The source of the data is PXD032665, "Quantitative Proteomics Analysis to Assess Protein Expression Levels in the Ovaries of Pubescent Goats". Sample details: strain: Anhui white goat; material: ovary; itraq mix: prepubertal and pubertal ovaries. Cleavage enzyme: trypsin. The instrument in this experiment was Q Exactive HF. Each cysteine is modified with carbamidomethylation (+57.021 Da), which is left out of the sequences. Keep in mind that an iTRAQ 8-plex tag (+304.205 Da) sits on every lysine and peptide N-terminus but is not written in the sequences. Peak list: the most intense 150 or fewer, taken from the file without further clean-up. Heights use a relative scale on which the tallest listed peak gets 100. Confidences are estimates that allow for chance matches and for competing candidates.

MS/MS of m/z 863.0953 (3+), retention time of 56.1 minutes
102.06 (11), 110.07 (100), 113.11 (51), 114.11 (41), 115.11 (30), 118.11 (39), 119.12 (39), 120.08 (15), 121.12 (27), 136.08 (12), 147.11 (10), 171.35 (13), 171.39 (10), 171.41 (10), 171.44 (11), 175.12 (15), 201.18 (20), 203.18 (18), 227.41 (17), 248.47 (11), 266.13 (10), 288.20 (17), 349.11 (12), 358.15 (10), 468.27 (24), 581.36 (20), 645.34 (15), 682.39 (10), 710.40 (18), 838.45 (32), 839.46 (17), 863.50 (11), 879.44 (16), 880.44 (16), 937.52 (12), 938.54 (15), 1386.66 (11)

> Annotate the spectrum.
175.12: y(1)
288.20: y(2)
645.34: y(5)
879.44: y(7)
468.27: b(1)
581.36: b(2)
710.40: b(3)
838.45: b(4)
937.52: b(5)
266.13: internal HQ
102.06: E immonium
110.07: H immonium
136.08: Y immonium
113.11: reporter
114.11: reporter
115.11: reporter
118.11: reporter
119.12: reporter
121.12: reporter
880.44: y(7) iso1

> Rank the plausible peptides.
1. YLEQVHQLYDDSFPMEIR: 99%